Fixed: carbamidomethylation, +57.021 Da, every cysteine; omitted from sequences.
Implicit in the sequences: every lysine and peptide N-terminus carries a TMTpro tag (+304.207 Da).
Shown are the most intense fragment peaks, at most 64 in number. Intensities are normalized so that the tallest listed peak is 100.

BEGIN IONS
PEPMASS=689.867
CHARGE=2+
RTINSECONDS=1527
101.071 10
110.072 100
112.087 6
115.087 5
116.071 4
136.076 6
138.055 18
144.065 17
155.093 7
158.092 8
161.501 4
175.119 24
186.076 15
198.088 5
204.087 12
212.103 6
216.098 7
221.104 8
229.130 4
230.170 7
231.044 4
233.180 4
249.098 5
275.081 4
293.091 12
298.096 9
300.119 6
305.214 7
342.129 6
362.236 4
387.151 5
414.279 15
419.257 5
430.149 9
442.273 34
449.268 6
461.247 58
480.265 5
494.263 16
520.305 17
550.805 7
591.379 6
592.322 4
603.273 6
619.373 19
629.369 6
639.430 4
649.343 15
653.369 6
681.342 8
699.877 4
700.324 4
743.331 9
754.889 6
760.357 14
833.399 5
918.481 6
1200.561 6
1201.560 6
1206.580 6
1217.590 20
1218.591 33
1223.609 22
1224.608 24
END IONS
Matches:
  GSAVPSDSQAR (confidence 99%)
Modified residues: only the fixed ones; Formula: C50[13C]7H96N16[15N]2O21; Calculated monoisotopic mass: 1377.7173 Da; Explained intensity: 28%; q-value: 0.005; Protein match: Single-stranded DNA-binding protein 4 (SSBP4, Q9BWG4); Position in protein: 8-18; Species: Homo sapiens; Measured neutral mass: 1377.719 Da; Residues the ladder does not order: P5-D7, S8-A10
Fragment ions:
ion	m/z
Q immonium	101.071
R-NH3 immonium	112.087
y1-NH3	158.092
y1	175.119
y2-NH3	229.130
internal PSD	300.119
intact tag	305.214
b1	362.236
internal PSDS	387.151
b2	449.268
y4	461.247
b3	520.305
a4	591.379
b4	619.373
y7-NH3	743.331
y7	760.357
b7	918.481

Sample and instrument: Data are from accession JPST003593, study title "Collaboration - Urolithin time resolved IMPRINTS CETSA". In terms of species, the sample is from Homo sapiens. Time-resolved IMPRINTS-CETSA was used to profile changes in protein thermal stability and abundance in HEK293 cells treated with urolithin. Cells from three biological replicates treated with DMSO or urolithin for 30 min, 2 h, 6 h and 12 h were heated and multiplexed with TMT16 labels, and each multiplex was fractionated before LC-MS. Sample details: strain: HEK293; material: cells; fraction: 2. Cleaved with trypsin. Note that the data were acquired on Q Exactive with HCD fragmentation.